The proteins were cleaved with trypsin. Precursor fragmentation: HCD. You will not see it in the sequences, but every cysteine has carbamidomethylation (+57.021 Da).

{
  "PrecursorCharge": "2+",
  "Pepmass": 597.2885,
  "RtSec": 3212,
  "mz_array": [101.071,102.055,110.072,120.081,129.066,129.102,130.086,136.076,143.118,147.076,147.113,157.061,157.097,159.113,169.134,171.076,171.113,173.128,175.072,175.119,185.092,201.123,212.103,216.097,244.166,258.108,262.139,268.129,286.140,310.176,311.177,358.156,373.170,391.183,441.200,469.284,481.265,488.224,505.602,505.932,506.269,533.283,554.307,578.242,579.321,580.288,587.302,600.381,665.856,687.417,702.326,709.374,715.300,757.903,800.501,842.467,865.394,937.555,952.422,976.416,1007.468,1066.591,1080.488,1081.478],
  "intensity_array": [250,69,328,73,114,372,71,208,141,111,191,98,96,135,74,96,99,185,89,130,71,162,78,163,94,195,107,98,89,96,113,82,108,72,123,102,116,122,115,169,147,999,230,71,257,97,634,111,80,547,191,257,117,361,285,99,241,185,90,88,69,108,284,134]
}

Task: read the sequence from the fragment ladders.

The precursor's neutral mass is 1192.562 Da, given m/z 597.2885 and charge 2+.

The y ions, taken from the C-terminus, build up from water plus a proton (19.018):
y1 147.113: +128.095 = K
y2 262.139: +115.026 = D
y3 391.183: +129.044 = E
y5 587.302: +196.119 = a gap (could be P + V, in either order)
y6 702.326: +115.024 = D
y7 865.394: +163.068 = Y
y9 1080.488: +215.094 = a gap (could be N + T, or Q + S, in either order)
The last y ion falls 113.08 short of MH+, which corresponds to L/I

Result: L[215.094]YD[196.119]EDK, incomplete where a mass is shown. L = Leu or Ile.

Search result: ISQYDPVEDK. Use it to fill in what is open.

215.094 Da is SQ, whose residues add up to 215.091.
196.119 Da is PV, whose residues add up to 196.121.
Calculated mass 1192.561 Da; observed 1192.562 Da.

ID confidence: high
Ions assigned:
147.113 → y1 +K
262.139 → y2 +D
391.183 → y3 +E
587.302 → y5 +PV
702.326 → y6 +D
865.394 → y7 +Y
1080.488 → y9 +SQ
201.123 → b2 +IS
129.102 → y1-H2O
130.086 → y1-NH3
373.170 → y3-H2O
976.416 → y8-NH3
488.224 → y8-H2O++
173.128 → a2
441.200 → internal-DPVE
101.071 → imm. Q
102.055 → imm. E
136.076 → imm. Y